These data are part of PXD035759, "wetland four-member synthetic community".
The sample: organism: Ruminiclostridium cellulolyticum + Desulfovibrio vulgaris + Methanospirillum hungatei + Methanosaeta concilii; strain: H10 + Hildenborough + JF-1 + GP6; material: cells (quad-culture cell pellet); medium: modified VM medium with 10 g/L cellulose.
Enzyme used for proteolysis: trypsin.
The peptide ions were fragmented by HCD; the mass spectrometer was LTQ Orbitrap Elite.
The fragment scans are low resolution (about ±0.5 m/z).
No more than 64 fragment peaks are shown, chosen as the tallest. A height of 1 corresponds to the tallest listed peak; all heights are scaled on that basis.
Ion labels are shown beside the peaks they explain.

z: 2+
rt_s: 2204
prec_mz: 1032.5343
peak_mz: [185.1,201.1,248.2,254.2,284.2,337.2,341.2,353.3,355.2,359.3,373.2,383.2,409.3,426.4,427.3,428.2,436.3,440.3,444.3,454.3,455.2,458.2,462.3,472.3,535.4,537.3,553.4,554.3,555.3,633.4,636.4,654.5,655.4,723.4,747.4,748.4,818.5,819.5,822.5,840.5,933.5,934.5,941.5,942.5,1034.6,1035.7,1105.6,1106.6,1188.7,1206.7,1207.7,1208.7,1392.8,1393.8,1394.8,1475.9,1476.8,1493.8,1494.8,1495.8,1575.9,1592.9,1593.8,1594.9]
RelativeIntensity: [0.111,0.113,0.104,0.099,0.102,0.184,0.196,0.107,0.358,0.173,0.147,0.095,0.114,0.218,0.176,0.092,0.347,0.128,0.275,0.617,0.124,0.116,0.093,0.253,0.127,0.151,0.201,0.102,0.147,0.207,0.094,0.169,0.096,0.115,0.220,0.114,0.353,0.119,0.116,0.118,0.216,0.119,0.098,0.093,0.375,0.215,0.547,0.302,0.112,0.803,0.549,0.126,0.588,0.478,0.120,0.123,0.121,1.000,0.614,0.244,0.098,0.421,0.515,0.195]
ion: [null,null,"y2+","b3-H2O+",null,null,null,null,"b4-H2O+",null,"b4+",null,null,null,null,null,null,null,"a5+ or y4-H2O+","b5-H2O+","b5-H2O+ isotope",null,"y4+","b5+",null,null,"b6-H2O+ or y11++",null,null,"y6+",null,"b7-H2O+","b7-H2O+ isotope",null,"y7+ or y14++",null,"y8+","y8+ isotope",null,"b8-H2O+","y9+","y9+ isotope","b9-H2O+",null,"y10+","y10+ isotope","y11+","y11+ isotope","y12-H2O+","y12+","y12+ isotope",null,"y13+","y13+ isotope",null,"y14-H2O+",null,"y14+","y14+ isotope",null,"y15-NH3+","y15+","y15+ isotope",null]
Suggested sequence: LGTTVVTWTATDANGNTITK 0.99
Modifications: none | Matched intensity: 72% | Protein match: Type 3a cellulose-binding domain protein (Ccel_1491, B8I218) | Organism: Ruminiclostridium cellulolyticum | Measured neutral mass: 2063.054 Da | Residues whose order the peaks leave open: L1-T4, A13-N14, G15-N16, T17-I18, T19-K20